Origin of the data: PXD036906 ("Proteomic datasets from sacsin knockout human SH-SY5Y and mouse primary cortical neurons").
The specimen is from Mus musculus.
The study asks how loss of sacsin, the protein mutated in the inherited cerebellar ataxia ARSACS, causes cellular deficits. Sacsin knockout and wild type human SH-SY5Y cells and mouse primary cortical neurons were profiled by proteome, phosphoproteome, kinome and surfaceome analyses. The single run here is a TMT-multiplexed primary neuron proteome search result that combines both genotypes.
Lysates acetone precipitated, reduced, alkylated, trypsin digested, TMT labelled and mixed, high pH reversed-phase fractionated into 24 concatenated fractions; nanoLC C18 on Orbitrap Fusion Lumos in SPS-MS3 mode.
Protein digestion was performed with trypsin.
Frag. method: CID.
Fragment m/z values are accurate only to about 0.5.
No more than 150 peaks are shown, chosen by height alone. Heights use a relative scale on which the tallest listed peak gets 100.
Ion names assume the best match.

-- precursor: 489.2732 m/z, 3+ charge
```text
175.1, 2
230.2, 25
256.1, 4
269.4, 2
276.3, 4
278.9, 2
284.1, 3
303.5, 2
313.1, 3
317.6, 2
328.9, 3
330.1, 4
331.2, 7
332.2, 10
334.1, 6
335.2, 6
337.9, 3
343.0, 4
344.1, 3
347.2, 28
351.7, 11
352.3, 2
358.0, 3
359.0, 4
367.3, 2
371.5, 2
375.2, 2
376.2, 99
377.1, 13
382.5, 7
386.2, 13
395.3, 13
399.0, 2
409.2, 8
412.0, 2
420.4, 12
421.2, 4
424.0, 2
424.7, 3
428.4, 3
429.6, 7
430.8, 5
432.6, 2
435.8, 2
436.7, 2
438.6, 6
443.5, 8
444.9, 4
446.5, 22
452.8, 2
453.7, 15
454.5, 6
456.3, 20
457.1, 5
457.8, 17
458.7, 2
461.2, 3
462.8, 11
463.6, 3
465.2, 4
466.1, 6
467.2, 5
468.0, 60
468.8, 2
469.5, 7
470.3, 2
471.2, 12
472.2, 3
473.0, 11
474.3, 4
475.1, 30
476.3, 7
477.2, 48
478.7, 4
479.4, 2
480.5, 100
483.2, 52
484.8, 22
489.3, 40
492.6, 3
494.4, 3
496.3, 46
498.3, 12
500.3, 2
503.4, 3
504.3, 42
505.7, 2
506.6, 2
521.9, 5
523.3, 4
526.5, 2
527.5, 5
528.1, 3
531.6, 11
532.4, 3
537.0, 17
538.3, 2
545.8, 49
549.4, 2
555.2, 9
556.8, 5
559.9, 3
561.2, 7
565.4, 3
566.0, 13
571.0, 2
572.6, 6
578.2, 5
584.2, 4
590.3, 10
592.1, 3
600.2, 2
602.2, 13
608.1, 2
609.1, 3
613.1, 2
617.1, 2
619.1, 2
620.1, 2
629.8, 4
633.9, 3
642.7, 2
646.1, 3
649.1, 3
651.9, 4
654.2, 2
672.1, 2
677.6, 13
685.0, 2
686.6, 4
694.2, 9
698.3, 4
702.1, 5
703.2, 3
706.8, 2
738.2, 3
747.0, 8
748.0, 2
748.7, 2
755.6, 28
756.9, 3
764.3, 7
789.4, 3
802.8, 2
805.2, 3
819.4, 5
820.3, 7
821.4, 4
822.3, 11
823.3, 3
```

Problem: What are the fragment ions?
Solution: 351.7: b4++; 376.2: y1; 377.1: y1 M+1; 386.2: b5-H2O++; 395.3: b5++; 456.3: y6++; 468.0: b2; 468.8: b2 M+1; 475.1: y2; 476.3: y2 M+1; 483.2: parent-H2O+++; 496.3: b7++; 545.8: b8++; 555.2: b3; 590.3: y3; 764.3: y5; 789.4: b5

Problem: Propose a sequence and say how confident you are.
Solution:
#1 (tmt)-HTSFSSDVK(tmt) (0.99)